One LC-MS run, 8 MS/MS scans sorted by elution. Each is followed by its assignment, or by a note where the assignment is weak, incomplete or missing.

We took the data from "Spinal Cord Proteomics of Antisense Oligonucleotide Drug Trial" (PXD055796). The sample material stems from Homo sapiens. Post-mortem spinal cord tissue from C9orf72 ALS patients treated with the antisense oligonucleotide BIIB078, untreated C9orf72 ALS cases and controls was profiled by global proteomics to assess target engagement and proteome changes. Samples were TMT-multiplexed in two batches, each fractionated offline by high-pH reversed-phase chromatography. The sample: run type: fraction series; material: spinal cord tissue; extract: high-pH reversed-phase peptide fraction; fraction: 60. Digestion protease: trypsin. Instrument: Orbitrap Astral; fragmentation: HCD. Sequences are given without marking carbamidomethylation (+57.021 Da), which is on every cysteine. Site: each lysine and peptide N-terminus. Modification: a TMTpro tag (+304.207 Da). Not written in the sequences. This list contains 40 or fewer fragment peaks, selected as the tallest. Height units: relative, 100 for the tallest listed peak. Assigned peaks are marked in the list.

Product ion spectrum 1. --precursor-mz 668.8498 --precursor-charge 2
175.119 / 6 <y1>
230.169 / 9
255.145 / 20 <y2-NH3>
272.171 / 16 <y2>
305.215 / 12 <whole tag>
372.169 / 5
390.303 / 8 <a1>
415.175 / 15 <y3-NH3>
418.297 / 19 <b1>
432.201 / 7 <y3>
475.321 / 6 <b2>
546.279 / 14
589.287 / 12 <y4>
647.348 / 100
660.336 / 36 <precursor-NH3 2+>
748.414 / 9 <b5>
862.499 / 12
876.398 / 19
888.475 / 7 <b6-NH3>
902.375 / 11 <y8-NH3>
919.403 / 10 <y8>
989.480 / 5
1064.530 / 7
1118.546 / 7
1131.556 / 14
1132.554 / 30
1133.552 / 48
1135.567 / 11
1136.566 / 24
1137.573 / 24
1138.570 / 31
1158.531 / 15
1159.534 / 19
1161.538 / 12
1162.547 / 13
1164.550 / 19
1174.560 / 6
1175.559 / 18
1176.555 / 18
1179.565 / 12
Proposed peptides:
  IGGSER[+0.9840]CPR [90%]
Calculated monoisotopic mass: 1335.6890 Da
Protein: Cysteine and glycine-rich protein 1 (CSRP1, P21291)
Precursor neutral mass: 1335.685 Da

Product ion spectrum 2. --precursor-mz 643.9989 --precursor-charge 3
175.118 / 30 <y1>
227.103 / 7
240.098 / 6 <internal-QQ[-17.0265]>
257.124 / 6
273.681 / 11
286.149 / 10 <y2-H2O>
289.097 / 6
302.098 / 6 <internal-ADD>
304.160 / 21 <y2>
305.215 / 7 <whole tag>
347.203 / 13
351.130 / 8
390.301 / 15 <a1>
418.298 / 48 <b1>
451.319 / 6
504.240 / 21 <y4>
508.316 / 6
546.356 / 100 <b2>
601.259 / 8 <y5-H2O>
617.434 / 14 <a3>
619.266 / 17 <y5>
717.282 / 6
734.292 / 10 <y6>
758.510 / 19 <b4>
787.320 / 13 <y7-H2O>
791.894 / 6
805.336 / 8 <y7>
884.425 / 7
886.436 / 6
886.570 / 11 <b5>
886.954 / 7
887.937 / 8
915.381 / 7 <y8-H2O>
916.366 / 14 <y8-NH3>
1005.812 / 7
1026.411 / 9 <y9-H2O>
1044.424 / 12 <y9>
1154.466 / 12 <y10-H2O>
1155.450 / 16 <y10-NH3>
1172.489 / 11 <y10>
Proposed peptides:
  IQVLQQ[-17.0265]QADDAEER [55%]
  IQVLQQQ[-17.0265]ADDAEER [20%]
  something unlisted [25%]
Same sequence; the site is what is uncertain.
Precursor neutral mass: 1928.975 Da

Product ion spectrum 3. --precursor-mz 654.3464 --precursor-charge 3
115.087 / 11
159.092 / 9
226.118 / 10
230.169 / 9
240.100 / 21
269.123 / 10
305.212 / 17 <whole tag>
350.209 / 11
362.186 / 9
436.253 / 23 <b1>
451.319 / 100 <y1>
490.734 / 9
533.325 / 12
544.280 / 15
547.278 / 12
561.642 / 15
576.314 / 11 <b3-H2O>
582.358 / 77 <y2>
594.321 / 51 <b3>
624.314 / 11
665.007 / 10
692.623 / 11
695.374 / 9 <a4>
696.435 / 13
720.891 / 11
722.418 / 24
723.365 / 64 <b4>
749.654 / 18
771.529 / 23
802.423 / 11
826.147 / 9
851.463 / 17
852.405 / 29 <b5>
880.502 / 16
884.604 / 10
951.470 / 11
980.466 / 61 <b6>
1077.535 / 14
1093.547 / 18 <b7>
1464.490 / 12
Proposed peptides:
  MSAEEQLERMK isolated at M+1 [90%]
Calculated monoisotopic mass: 1959.0415 Da
Protein: Pleckstrin homology domain-containing family A member 7 (PLEKHA7, Q6IQ23)
Precursor neutral mass: 1960.017 Da (M+1 peak)

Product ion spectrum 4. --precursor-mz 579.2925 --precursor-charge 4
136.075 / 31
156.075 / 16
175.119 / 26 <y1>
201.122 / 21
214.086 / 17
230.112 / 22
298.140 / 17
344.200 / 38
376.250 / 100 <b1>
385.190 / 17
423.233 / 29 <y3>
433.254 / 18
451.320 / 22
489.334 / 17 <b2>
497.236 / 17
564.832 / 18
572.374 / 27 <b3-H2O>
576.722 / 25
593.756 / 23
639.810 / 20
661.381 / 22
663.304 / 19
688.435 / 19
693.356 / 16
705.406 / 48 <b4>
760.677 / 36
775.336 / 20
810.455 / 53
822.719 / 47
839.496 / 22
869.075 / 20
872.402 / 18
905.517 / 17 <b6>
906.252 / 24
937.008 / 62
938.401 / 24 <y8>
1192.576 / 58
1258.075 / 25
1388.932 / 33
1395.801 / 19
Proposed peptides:
  AITDLSLQETS[-18.0106]ADEMTFR [15%]
  AITDLSLQETSAD[-18.0106]EMTFR [10%]
  AITDLSLQETSADE[-18.0106]MTFR [10%]
  something unlisted [65%]
Same sequence; the site is what is uncertain.
Precursor neutral mass: 2313.141 Da

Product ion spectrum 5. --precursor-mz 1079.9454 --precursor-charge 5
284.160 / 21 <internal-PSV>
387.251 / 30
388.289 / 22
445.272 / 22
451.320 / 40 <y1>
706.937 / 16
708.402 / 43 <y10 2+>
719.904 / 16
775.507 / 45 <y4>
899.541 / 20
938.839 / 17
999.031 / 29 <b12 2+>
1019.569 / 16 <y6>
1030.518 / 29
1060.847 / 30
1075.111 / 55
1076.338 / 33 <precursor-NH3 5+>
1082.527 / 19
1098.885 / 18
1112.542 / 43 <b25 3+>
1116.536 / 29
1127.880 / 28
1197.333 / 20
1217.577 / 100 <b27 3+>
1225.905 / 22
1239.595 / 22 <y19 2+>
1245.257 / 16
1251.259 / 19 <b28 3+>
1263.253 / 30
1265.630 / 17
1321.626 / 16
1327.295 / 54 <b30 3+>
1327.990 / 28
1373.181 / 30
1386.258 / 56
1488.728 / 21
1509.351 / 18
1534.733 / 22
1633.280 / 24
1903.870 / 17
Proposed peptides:
  GQEPNDTNQYLKPPSRPSPDSSESDWETLDPSVLEDPNLK isolated at M+1 [60%]
  something unlisted [40%]
Precursor neutral mass: 5394.691 Da (M+1 peak)

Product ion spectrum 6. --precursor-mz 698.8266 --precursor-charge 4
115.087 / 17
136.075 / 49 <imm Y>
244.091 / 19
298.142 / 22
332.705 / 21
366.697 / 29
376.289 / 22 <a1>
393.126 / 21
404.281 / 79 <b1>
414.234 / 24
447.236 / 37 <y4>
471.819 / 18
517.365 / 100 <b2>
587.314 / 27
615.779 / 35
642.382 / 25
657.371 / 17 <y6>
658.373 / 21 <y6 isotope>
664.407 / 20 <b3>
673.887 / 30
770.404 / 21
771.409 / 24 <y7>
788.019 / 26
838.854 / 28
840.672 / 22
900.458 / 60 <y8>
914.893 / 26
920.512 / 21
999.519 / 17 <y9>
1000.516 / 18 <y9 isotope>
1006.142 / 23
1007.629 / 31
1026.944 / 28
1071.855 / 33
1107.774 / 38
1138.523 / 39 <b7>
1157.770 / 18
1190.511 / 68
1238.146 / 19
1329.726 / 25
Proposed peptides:
  VLM[+15.9949]EDDDLYSCMVENPISQGR isolated at M+1 [90%]
Calculated monoisotopic mass: 2790.2835 Da
Protein: Hepatic and glial cell adhesion molecule (HEPACAM, Q14CZ8)
Precursor neutral mass: 2791.277 Da (M+1 peak)

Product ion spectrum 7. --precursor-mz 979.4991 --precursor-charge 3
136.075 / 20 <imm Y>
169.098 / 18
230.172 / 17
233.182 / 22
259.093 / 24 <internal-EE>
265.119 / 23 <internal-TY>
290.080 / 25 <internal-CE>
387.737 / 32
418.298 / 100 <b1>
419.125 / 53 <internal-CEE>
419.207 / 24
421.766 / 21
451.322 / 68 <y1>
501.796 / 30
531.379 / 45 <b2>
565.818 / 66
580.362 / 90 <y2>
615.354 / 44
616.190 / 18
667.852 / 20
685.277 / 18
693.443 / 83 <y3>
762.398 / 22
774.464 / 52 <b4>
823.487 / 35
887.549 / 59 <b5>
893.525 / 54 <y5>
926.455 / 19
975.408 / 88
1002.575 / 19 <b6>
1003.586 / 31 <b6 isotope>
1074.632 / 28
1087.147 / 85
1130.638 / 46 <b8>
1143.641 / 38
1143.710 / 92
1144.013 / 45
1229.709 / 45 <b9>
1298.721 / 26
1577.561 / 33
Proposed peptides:
  ILNEIDAGVCEEMTYAEIEK isolated at M+1 [99%]
Calculated monoisotopic mass: 2934.4852 Da
Protein: 6-phosphofructo-2-kinase/fructose-2,6-bisphosphatase 2 (PFKFB2, O60825)
Precursor neutral mass: 2935.475 Da (M+1 peak)

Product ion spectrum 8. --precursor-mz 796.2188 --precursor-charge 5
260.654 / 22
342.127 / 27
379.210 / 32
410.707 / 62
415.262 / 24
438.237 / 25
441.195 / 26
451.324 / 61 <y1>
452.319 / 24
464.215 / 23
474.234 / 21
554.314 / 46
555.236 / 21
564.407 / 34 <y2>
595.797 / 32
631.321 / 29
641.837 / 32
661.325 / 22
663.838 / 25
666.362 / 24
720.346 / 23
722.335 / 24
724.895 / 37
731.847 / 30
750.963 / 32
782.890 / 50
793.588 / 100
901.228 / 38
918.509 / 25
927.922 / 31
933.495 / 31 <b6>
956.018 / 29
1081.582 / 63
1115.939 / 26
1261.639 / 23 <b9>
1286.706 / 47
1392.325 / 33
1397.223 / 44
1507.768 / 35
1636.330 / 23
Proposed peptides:
  DQGSQLQEALEPDPLLTALESQDCVEQLLK isolated at M+1 [60%]
  something unlisted [40%]
Precursor neutral mass: 3976.058 Da (M+1 peak)